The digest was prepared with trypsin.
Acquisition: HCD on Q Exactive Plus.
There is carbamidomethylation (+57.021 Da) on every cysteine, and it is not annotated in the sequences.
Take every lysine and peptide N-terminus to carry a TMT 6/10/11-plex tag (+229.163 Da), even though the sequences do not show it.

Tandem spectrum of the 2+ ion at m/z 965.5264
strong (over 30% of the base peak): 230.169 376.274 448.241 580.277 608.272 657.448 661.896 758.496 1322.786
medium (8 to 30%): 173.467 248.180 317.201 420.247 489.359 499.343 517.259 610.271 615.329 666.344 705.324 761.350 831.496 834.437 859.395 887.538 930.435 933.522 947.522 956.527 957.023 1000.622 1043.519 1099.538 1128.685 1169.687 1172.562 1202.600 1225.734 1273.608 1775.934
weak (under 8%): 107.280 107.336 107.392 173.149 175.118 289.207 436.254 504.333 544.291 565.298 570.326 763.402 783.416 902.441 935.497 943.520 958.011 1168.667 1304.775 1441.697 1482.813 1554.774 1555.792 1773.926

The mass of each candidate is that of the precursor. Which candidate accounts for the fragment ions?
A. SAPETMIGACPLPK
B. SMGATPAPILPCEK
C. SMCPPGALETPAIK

SMCPPGALETPAIK, option C. For the b and y ions, the match counts are 3 for A, 6 for B and 22 for C.

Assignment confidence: firm
Fragment annotation:
* 376.27 = y1
* 489.36 = y2
* 657.45 = y4
* 758.50 = y5
* 887.54 = y6
* 1000.62 = y7
* 1128.69 = y9
* 1225.73 = y10
* 1322.79 = y11
* 661.90 = y11++
* 1482.81 = y12
* 317.20 = b1
* 448.24 = b2
* 608.27 = b3
* 705.32 = b4
* 859.40 = b6
* 930.44 = b7
* 1043.52 = b8
* 1172.56 = b9
* 1273.61 = b10
* 1441.70 = b12
* 1554.77 = b13
* 1304.78 = y11-H2O
* 289.21 = a1
* 420.25 = a2
* 580.28 = a3
* 902.44 = a7
* 956.53 = parent-H2O++
* 957.02 = parent-NH3++
* 436.25 = internal PPGAL
* 565.30 = internal PPGALE
* 230.17 = whole tag